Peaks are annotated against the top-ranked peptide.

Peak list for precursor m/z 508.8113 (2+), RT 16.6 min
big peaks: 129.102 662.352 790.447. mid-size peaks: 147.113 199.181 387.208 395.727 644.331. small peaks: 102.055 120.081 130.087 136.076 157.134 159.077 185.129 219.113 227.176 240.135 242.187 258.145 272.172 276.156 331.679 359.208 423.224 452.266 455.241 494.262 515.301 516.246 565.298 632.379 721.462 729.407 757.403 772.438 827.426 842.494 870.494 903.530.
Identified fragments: y1 at 147.113, y2 at 276.156, y3 at 423.224, y4 at 494.262, y5 at 565.298, y6 at 662.352, y6(2+) at 331.679, y7 at 790.447, y7(2+) at 395.727, y8 at 903.530, y8(2+) at 452.266, b2 at 227.176, y1-18 at 129.102, y1-17 at 130.087, y2-18 at 258.145, y7-18 at 772.438, a2 at 199.181, AF internal at 219.113, PAA internal at 240.135, LK internal at 242.187, PAAFE internal at 516.246, imm. E at 102.055, imm. F at 120.081
Proposed peptides:
1. LLKPAAFEK [99%]
Modified residues: none; Precursor mass error: +1.4 ppm; Matched intensity: 80%; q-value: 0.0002; From protein: Elongation factor Tu, domain 2 (MMP0738, Q6LZ91); Position in protein: 279-287; Species: Methanococcus maripaludis; Measured neutral mass: 1015.608 Da

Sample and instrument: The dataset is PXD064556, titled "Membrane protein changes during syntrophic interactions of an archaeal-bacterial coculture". The study's record names Nitratidesulfovibrio vulgaris str. Hildenborough and Methanococcus maripaludis S2. Conditions of this sample: treatment: monoculture; material: whole cells; medium: CCMA medium, anaerobic, 37 °C; time: stationary phase. The enzyme used for digestion was trypsin. For these measurements the instrument was Orbitrap Exploris 480 and fragmentation was done by HCD.